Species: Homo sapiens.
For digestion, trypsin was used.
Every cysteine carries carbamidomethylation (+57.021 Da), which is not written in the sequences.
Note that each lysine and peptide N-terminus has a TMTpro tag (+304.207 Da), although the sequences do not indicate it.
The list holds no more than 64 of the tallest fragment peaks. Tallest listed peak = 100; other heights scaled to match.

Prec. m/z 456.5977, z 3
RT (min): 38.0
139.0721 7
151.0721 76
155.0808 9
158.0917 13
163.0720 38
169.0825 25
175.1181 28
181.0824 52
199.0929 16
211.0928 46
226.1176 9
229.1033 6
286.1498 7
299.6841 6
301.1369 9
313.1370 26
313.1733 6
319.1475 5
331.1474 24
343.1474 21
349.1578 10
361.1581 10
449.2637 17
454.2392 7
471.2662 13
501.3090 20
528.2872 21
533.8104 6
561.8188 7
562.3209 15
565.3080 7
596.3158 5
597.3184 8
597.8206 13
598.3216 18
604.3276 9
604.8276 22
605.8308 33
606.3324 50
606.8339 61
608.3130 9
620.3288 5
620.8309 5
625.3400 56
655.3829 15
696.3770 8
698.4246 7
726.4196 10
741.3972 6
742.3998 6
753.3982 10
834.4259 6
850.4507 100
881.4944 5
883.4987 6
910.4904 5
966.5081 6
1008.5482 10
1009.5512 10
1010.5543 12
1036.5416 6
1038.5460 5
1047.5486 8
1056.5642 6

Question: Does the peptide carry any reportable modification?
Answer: Negative.

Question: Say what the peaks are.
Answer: 175.12 [y1], 471.27 [y5], 528.29 [y6], 625.34 [y7], 313.17 [y7^2], 696.38 [y8], 753.40 [y9], 850.45 [y10], 449.26 [b7^2], 561.82 [b10^2], 158.09 [y1-NH3], 286.15 [y3-NH3], 454.24 [y5-NH3], 608.31 [y7-NH3], 501.31 [b2-NH3], 299.68 [b3-NH3^2], 655.38 [b4-NH3], 726.42 [b5-NH3], 226.12 [internal PGA]

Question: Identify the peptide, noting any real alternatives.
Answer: GRPGAPGPAGAR, 99%

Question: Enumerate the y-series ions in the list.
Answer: y1, y5, y6, y7, y8, y9 and y10.

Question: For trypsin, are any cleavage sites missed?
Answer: Count: 0.